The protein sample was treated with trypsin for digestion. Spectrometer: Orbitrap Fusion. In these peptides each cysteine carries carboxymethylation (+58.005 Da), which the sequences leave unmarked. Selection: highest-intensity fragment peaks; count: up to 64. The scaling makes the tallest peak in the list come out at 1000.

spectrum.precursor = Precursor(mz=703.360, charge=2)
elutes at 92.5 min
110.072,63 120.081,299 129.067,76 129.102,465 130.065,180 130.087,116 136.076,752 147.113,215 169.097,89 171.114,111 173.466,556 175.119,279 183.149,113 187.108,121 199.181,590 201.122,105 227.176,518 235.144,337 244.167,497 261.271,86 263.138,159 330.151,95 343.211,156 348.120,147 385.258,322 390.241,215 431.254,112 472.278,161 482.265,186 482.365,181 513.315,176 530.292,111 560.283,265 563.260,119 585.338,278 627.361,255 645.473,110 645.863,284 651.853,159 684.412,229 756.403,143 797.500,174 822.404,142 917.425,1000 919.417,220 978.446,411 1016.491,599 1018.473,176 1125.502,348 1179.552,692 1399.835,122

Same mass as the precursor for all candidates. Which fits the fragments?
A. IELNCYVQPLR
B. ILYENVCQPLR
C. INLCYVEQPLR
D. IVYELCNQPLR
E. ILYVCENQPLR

E, which is ILYVCENQPLR.

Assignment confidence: 99%
Fragment assignments: 136.076: imm. Y | 175.119: y1 | 199.181: a2 | 227.176: b2 | 235.144: int(YV-CO) | 263.138: int(YV) | 385.258: y3 | 390.241: b3 | 513.315: y4 | 627.361: y5 | 756.403: y6 | 917.425: y7 | 1016.491: y8 | 1179.552: y9